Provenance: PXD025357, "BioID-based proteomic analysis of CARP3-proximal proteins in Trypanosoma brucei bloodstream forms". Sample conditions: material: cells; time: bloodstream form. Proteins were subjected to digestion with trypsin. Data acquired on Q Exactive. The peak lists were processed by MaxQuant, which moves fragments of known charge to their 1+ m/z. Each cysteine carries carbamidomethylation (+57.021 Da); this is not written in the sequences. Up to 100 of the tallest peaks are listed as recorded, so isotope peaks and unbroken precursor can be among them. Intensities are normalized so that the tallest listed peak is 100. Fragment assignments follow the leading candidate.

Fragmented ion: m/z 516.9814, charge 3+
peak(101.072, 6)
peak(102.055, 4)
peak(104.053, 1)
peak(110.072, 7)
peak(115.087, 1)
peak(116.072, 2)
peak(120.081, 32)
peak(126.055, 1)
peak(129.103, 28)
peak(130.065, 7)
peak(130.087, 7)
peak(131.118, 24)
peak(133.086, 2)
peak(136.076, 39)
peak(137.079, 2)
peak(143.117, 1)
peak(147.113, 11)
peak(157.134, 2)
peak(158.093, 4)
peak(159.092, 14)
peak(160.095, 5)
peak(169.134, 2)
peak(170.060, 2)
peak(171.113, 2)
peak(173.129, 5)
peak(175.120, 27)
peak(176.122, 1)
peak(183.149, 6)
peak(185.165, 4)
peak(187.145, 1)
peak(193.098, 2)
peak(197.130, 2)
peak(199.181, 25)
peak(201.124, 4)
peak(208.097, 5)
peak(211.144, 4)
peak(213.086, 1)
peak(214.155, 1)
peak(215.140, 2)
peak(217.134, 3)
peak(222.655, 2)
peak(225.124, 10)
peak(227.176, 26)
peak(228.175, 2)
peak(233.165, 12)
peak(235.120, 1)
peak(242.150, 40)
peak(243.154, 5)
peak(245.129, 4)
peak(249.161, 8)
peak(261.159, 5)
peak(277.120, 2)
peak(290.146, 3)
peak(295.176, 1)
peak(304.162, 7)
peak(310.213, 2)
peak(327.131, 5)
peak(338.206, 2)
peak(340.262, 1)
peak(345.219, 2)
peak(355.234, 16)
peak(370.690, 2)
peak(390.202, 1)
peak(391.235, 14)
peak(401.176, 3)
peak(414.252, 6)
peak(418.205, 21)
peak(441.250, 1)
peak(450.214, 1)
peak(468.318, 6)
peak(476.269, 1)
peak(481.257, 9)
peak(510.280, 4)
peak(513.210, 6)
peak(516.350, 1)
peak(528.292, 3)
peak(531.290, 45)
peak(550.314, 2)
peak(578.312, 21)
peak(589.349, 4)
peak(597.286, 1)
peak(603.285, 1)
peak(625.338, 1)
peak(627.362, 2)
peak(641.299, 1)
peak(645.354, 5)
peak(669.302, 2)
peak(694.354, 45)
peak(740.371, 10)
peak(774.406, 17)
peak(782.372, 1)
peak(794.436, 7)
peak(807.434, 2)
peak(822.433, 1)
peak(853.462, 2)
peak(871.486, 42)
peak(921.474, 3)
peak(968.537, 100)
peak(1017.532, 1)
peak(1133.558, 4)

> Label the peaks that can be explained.
101.072 [immonium Q] | 110.072 [immonium H] | 120.081 [immonium F] | 129.103 [y1-H2O+] | 130.087 [y1-NH3+] | 147.113 [y1+] | 214.155 [a2+] | 225.124 [b2-NH3+] | 242.150 [b2+] | 243.154 [b2+ isotope] | 338.206 [b3-NH3+] | 340.262 [internal LII] | 355.234 [b3+] | 391.235 [y3+] | 441.250 [internal PPFV] | 468.318 [b4+] | 481.257 [internal PFVH] | 510.280 [y4-H2O+] | 528.292 [y4+] | 578.312 [internal PPFVH] | 589.349 [y10-NH3++] | 627.362 [y5+] | 871.486 [y7+] | 968.537 [y8+]

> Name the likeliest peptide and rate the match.
LQLIIPPFVHPFK
Posterior probability: 0.99
Alternative assignments: none

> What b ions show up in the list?
b2, b3 and b4.

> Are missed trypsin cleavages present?
No, none.

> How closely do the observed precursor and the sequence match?
Compared with the calculated m/z (516.9815), the error amounts to -0.3 ppm.